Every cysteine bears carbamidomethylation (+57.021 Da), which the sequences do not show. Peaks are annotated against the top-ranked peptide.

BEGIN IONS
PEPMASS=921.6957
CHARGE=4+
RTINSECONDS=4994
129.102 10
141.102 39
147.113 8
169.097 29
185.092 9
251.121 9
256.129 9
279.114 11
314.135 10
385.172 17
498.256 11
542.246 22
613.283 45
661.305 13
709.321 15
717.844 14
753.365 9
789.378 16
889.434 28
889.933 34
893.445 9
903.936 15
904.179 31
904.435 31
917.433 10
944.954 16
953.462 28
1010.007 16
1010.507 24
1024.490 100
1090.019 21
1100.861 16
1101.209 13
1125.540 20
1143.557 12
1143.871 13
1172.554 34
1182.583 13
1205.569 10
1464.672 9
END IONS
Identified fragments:
| m/z | ion |
|---|---|
| 147.11 | y1 +K |
| 1464.67 | y12 |
| 789.38 | y13++ +I |
| 889.43 | y15++ +SI |
| 953.46 | y16++ +Q |
| 1010.01 | y17++ +L |
| 1090.02 | y18++ +C |
| 1125.54 | y19++ +A |
| 1024.49 | y26+++ |
| 1143.56 | y29+++ +EID |
| 1172.55 | y30+++ +S |
| 903.94 | y31++++ +P |
| 169.10 | b2 +AP |
| 256.13 | b3 +S |
| 385.17 | b4 +E |
| 498.26 | b5 +I |
| 613.28 | b6 +D |
| 661.31 | b12++ |
| 717.84 | b13++ +L |
| 753.37 | b14++ +A |
| 129.10 | y1-H2O |
| 944.95 | b17-H2O++ |
| 141.10 | a2 |
| 917.43 | prec-NH3++++ |
| 185.09 | int PS |
| 314.14 | int PSE |
| 542.25 | int PSEID |
| 889.93 | y15++ isotope |
| 904.18 | y31++++ isotope |
| 904.44 | y31++++ 2nd isotope |
| 1010.51 | y17++ isotope |
Proposed peptide: APSEIDPRENPDLACLQSIIFDEERSPEEQAK
ID confidence: 0.90
Theoretical neutral mass: 3682.7421 Da | Error: +3.1 ppm | Intensity explained: 86% | Protein: Tetratricopeptide repeat protein 4 (TTC4, O95801) | Position in protein: 49-80 | Taxon: Homo sapiens | Order not shown by the fragments: P7-D12, S18-I19, F21-A31

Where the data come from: The biological material was derived from Homo sapiens. Sample conditions: extract: whole proteome; method: triplex SILAC (light/medium/heavy), basic reversed-phase fractionation, Q Exactive; silac mix: light DMSO, medium lenalidomide 1 uM, heavy lenalidomide 10 uM; fraction: 03. Enzyme: trypsin. Precursor fragmentation: HCD.